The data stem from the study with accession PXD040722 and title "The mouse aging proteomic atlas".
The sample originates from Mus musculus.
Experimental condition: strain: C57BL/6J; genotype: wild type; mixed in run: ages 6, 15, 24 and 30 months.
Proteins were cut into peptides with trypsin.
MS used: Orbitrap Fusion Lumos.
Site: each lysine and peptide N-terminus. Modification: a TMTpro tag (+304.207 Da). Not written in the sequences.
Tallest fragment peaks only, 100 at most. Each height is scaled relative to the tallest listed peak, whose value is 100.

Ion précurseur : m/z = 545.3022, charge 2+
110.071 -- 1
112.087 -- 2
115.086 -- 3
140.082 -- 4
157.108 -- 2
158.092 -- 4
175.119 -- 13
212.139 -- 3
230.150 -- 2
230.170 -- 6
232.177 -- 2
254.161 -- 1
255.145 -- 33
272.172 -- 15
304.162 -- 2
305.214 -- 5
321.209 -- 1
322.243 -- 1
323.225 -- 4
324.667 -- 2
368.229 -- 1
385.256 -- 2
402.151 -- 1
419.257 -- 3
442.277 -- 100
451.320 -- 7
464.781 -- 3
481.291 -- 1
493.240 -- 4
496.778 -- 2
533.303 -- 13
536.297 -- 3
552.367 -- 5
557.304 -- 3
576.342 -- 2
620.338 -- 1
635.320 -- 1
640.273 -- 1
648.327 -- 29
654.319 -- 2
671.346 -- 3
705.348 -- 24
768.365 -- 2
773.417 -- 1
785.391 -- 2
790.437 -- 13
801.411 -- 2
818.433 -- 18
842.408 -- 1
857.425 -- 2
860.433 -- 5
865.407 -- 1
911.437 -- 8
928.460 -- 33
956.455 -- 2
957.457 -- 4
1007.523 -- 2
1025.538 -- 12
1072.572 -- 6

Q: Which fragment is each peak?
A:
175.119: y_1
272.172: y_2
385.256: y_3
442.277: y_4
557.304: y_5
671.346: y_6
419.257: b_1
533.303: b_2
648.327: b_3
705.348: b_4
818.433: b_5
157.108: y_1-H2O
158.092: y_1-NH3
254.161: y_2-H2O
255.145: y_2-NH3
368.229: y_3-NH3
654.319: y_6-NH3
801.411: b_5-NH3
620.338: a_3
790.437: a_5
536.297: prec-H2O²⁺
112.087: immonium R-NH3
305.214: cleaved tag

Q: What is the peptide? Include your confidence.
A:
  NNN(+0.98)GLPR (99%)